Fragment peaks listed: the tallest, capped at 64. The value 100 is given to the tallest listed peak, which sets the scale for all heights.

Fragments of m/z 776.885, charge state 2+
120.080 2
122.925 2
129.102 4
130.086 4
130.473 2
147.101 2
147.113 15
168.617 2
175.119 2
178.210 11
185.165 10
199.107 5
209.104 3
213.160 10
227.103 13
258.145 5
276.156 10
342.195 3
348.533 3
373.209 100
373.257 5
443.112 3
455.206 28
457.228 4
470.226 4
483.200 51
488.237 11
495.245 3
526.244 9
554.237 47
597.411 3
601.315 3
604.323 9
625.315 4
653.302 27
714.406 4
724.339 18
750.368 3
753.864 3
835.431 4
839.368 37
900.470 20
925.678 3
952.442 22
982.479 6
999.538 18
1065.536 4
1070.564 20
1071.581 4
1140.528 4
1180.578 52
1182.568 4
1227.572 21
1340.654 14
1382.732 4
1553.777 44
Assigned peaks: y1-H2O 129.102, y1-NH3 130.086, y1 147.113, int PE-CO 199.107, int AH 209.104, int PE 227.103, y2-H2O 258.145, y2 276.156, y3 373.209, a4 455.206, int DLLD 457.228, y4-H2O 470.226, b4 483.200, y4 488.237, a5 526.244, b5 554.237, y5 601.315, y11++ 604.323, a6 625.315, b6 653.302, y6 714.406, b7 724.339, b8 839.368, y8 900.470, b9 952.442, y9 999.538, b10 1065.536, y10 1070.564, b11 1180.578
Suggested sequence: (pyro)-QYAHAVADLLDPEK [almost certain, 99%]
PTMs: cyclisation to pyroglutamate on the N-terminus; Formula: C70H105N17O23; Calculated mass: 1551.7569 Da; Intensity explained: 76%; Bonds covered: 11 of 13; Precursor neutral mass: 1551.755 Da

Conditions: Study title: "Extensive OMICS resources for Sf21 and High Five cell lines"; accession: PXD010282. The study covers Spodoptera frugiperda and Trichoplusia ni. Recorded for this sample: strain: High Five; material: cells; extract: tryptic peptides, high pH reversed-phase prefractionated; method: MaxQuant Andromeda peak list, HCD FTMS. The protease used was trypsin. Processing: isotope clusters collapsed and converted to charge 1; other peaks left as measured.